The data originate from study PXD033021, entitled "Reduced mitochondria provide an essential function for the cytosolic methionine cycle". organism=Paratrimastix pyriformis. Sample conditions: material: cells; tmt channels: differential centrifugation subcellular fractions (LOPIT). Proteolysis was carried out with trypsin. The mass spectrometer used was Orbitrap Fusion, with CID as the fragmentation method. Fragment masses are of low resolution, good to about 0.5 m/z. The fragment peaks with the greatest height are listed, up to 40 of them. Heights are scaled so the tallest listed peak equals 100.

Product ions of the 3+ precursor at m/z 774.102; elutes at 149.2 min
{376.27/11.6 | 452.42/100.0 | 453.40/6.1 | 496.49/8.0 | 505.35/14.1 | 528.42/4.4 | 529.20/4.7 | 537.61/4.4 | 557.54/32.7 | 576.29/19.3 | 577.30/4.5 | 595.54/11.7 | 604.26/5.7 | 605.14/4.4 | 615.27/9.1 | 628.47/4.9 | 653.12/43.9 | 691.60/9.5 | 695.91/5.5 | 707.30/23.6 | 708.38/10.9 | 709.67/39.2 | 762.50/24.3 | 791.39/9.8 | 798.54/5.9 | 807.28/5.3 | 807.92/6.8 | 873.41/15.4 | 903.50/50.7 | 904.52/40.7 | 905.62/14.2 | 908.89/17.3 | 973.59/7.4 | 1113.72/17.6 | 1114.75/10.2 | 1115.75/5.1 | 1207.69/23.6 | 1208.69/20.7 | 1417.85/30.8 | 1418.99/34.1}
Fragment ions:
376.27,y1 +K[+229.1629]
505.35,y2 +E
576.29,y3 +A
707.30,y4 +M
903.50,y6 +PV
452.42,y6^2+
1113.72,y8 +PI
557.54,y8^2+
615.27,y9^2+ +D
628.47,b4
791.39,b5 +Y
496.49,b7^2+ +LS
1207.69,b9 +TD
604.26,b9^2+
653.12,b10^2+ +P
1417.85,b11 +I
709.67,b11^2+
807.92,b13^2+ +PV
873.41,b14^2+ +M
908.89,b15^2+ +A
973.59,b7-H2O
595.54,b9-H2O^2+
798.54,b13-H2O^2+
577.30,y3 M+1
708.38,y4 M+1
1114.75,y8 M+1
1208.69,b9 M+1
1418.99,b11 M+1
Best candidate: [+229.1629]-LGDIYLSTDPIPVMAEK[+229.1629] [very strong, 99%]
PTMs: a TMT 6/10/11-plex tag on the N-terminus and a TMT 6/10/11-plex tag on K17; Molecular formula: C100[13C]8H176N20[15N]2O31S; Bonds covered: 11 of 16; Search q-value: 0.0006; Source protein: GH3 auxin-responsive promoter-binding protein (PAPYR_4907, A0ABQ8UL01); Measured neutral mass: 2319.284 Da